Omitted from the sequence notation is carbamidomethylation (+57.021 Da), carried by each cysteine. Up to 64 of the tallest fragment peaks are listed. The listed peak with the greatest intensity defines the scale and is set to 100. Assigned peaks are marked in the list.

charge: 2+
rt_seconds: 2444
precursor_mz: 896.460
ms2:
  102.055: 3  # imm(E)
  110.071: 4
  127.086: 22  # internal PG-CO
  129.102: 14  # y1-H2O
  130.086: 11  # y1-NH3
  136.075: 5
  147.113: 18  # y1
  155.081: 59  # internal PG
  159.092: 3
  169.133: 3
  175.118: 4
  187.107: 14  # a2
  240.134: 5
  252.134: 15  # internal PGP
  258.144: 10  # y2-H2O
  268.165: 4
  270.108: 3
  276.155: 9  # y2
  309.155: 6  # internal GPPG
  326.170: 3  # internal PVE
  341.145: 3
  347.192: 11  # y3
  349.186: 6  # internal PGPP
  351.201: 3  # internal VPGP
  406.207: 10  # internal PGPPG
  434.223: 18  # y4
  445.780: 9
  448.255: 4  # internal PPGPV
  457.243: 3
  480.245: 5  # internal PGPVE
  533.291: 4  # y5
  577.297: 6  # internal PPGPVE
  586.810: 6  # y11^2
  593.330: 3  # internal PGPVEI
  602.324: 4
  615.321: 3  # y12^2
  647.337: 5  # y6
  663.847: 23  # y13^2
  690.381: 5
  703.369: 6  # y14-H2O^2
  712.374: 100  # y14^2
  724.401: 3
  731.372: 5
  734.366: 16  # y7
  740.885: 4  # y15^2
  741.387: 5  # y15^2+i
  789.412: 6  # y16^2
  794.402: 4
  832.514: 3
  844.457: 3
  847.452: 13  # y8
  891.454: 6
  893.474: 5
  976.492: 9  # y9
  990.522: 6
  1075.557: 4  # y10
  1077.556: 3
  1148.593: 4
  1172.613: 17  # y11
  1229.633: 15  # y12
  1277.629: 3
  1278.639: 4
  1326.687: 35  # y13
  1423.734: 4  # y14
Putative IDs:
#1 DVPGPPGPVEISNVSAEK: 0.99
PTMs: none
Molecular formula: C78H126N20O28
Precursor neutral mass: 1790.905 Da
Residues whose order the peaks leave open: D1-V2

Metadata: The sample material stems from Homo sapiens. Fragment ions were generated by HCD.